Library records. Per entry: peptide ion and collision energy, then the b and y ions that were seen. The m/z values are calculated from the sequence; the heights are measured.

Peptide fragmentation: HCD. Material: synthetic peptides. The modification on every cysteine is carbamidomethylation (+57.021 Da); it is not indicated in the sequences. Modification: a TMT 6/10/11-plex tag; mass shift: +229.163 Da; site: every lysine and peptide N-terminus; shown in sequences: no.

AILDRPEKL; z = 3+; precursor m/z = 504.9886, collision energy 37
132.102 | 30 [y(1)] / 301.207 | 350 [b(1)] / 358.231 | 310 [y(4)++] / 399.755 | 739 [b(5)++] / 414.291 | 579 [b(2)] / 436.282 | 999 [y(5)++] / 448.282 | 20 [b(6)++] / 489.360 | 380 [y(2)] / 493.795 | 40 [y(6)++] / 512.803 | 140 [b(7)++] /
527.375 | 290 [b(3)] / 550.337 | 100 [y(7)++] / 606.879 | 140 [y(8)++] / 618.402 | 140 [y(3)] / 642.402 | 689 [b(4)] / 715.455 | 539 [y(4)] / 1024.599 | 10 [b(7)]

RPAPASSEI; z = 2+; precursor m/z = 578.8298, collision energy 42
132.102 | 460 [y(1)] / 261.145 | 70 [y(2)] / 326.211 | 340 [b(4)++] / 348.177 | 40 [y(3)] / 361.729 | 470 [b(5)++] / 386.271 | 669 [b(1)] / 405.245 | 759 [b(6)++] / 435.209 | 30 [y(4)] / 448.761 | 649 [b(7)++] / 483.324 | 30 [b(2)] /
513.282 | 999 [b(8)++] / 554.361 | 190 [b(3)] / 603.298 | 270 [y(6)] / 651.414 | 80 [b(4)] / 674.336 | 30 [y(7)] / 722.451 | 250 [b(5)] / 771.388 | 90 [y(8)] / 809.483 | 250 [b(6)] / 896.515 | 210 [b(7)] / 1025.558 | 150 [b(8)]

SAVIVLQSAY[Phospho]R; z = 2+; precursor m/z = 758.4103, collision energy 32
175.119 | 460 [y(1)] / 317.202 | 500 [b(1)] / 388.239 | 629 [b(2)] / 418.149 | 80 [y(2)] / 487.308 | 999 [b(3)] / 489.186 | 80 [y(3)] / 576.218 | 400 [y(4)] / 600.392 | 919 [b(4)] / 699.460 | 899 [b(5)] / 704.276 | 130 [y(5)] /
812.544 | 549 [b(6)] / 817.360 | 509 [y(6)] / 916.429 | 609 [y(7)] / 940.603 | 340 [b(7)] / 1027.635 | 110 [b(8)] / 1029.513 | 679 [y(8)] / 1098.672 | 60 [b(9)] / 1128.581 | 320 [y(9)] / 1199.618 | 280 [y(10)] / 1341.702 | 170 [b(10)]

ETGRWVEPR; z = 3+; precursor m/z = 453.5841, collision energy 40
175.119 | 410 [y(1)] / 272.172 | 999 [y(2)] / 337.195 | 300 [b(4)++] / 359.213 | 120 [b(1)] / 401.214 | 60 [y(3)] / 430.235 | 80 [b(5)++] / 450.246 | 10 [y(7)++] / 460.260 | 70 [b(2)] / 479.769 | 80 [b(6)++] / 500.283 | 130 [y(4)] /
500.770 | 40 [y(8)++] / 517.282 | 90 [b(3)] / 544.290 | 110 [b(7)++] / 592.817 | 10 [b(8)++] / 673.383 | 10 [b(4)] / 686.362 | 120 [y(5)]

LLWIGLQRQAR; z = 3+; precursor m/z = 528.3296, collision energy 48
175.119 | 400 [y(1)] / 246.156 | 70 [y(2)] / 265.662 | 20 [y(4)++] / 343.254 | 779 [b(1)] / 374.215 | 140 [y(3)] / 414.744 | 40 [y(7)++] / 456.338 | 999 [b(2)] / 471.286 | 60 [y(8)++] / 564.325 | 50 [y(9)++] / 605.387 | 20 [b(8)++] /
620.867 | 60 [y(10)++] / 642.418 | 340 [b(3)] / 755.502 | 60 [b(4)] / 771.458 | 10 [y(6)] / 828.480 | 50 [y(7)] / 941.564 | 20 [y(8)] / 1127.643 | 20 [y(9)]